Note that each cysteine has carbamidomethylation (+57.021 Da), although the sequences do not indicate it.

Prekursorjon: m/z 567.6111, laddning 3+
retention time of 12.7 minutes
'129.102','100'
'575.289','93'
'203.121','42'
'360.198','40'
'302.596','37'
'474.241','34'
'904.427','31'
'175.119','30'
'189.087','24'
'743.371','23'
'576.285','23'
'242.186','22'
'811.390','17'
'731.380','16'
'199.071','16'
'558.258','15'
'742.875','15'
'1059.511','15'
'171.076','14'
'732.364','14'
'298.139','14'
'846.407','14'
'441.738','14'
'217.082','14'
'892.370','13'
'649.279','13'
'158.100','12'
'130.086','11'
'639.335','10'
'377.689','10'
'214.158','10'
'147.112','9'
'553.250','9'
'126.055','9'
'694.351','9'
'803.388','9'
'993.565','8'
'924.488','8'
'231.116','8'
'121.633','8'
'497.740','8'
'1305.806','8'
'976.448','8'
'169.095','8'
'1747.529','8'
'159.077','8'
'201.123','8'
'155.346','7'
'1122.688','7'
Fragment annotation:
| m/z | ion |
|---|---|
| 175.119 | y1 +R |
| 360.198 | y4 +GGA |
| 474.241 | y5 +N |
| 575.289 | y6 +T |
| 731.380 | y8 +GV |
| 846.407 | y9 +D |
| 1059.511 | y12 +GGV |
| 694.351 | y15 2+ +AEK |
| 742.875 | y16 2+ +P |
| 217.082 | b2 +ES |
| 558.258 | y6-NH3 |
| 199.071 | b2-H2O |
| 189.087 | a2 |
| 298.139 | PAE internal |
| 743.371 | y16 2+ isotope |
Top hit: ESPAEKGGVDGVTNGGAR
Chance of being right: 99%
Modified residues: none
Elemental formula: C68H113N23O28
Precursor error: -0.6 ppm
Intensity explained: 41%
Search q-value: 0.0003
Source protein: Uncharacterized protein (ASPBRDRAFT_119451, A0A1L9USW0)
Taxon: Aspergillus brasiliensis

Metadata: The biological source of the sample is Aspergillus brasiliensis CBS 101740. The digestion used trypsin. The data come from Q Exactive HF.